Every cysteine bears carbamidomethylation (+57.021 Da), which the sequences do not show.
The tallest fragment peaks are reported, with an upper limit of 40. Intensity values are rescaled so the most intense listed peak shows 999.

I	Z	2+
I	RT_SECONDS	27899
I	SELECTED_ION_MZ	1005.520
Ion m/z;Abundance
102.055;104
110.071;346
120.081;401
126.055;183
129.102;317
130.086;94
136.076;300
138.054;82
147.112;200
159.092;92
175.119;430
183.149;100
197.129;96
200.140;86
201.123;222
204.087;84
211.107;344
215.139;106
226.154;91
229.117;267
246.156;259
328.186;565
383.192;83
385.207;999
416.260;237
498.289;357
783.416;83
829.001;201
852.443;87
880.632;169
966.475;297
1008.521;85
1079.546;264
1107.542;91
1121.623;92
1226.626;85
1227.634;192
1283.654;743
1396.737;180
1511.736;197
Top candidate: (+43.01)-SVVGIDLGFLNCYIAVAR (0.90)
Monoisotopic mass: 2009.0404 Da
Backbone bonds with an ion: 9 of 17
Protein: Heat shock 70 kDa protein 4L (HSPA4L, O95757)
Location: 2-19
Identified fragments: immonium F = 120.081, immonium Y = 136.076, y1 = 175.119, y2 = 246.156, VGID internal = 385.207, y4 = 416.260, y7 = 852.443, y8 = 966.475, y9 = 1079.546, y10 = 1226.626, y11 = 1283.654, y12 = 1396.737

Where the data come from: The biological material was derived from Homo sapiens. The sample: material: ejaculated spermatozoa. Peptides were produced with trypsin as the protease. Peptide fragmentation: HCD.